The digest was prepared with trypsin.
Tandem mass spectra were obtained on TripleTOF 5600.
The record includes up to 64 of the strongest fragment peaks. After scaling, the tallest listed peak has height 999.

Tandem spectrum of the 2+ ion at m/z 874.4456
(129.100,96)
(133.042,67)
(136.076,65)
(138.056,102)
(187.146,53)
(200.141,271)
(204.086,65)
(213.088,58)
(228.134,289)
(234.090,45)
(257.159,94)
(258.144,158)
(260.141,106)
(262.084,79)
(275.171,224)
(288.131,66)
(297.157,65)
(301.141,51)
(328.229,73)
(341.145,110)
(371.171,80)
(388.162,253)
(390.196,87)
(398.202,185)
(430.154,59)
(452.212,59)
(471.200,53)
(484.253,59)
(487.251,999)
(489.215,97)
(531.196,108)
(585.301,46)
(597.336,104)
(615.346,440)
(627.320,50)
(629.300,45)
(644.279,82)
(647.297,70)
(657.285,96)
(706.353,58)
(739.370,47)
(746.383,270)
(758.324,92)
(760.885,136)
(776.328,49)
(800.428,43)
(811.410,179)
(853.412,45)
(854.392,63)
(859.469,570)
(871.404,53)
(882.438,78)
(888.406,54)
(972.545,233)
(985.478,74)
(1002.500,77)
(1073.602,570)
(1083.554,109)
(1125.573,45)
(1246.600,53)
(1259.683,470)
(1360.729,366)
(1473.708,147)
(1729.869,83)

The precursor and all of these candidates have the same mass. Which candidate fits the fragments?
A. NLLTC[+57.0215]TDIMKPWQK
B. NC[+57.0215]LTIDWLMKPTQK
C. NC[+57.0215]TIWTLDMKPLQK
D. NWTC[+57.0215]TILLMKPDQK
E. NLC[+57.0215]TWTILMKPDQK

Answer E: NLC[+57.0215]TWTILMKPDQK. b and y ions with a match: 4 for A, 6 for B, 8 for C, 10 for D and 17 for E.

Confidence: 99%
Marked peaks:
ion	m/z
y1-H2O	129.100
immonium C(cam)	133.042
a2	200.141
internal-PD	213.088
b2	228.134
internal-C[+57.0215]T-CO	234.090
y2-H2O	257.159
y2-NH3	258.144
internal-MK	260.141
internal-C[+57.0215]T	262.084
y2	275.171
internal-PDQ	341.145
b3	388.162
y3	390.196
b4-H2O	471.200
y4	487.251
b4	489.215
y5-H2O	597.336
y5	615.346
b5-H2O	657.285
y6	746.383
b6-H2O	758.324
y12^2	760.885
b6	776.328
y7	859.469
b7-H2O	871.404
y8	972.545
b8-NH3	985.478
b8	1002.500
y9	1073.602
y10	1259.683
y11	1360.729
b12	1473.708